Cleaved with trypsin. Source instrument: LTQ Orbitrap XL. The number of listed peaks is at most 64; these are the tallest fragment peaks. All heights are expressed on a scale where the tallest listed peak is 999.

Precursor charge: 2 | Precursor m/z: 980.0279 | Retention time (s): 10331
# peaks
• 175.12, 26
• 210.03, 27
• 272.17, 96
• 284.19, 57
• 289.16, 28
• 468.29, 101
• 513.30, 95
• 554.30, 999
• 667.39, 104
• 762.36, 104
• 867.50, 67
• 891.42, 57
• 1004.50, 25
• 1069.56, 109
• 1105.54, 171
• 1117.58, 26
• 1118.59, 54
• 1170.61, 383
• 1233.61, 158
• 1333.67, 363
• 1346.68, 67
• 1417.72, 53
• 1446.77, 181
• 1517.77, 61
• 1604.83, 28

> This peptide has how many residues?
19 amino acid residues.

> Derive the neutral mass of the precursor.
1958.041 Da = 2 × (m/z − 1.00728).

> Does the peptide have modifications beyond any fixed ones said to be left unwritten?
The answer is no.

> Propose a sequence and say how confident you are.
LVAASALYTSDSLLPGQPR
Confidence: 0.99

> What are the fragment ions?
[(175.12, "y1"), (272.17, "y2"), (284.19, "b3"), (513.30, "b6"), (554.30, "y5"), (667.39, "y6"), (867.50, "y8"), (1069.56, "y10"), (1170.61, "y11"), (1333.67, "y12"), (1446.77, "y13"), (1517.77, "y14"), (1604.83, "y15")]

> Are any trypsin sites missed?
Zero missed sites.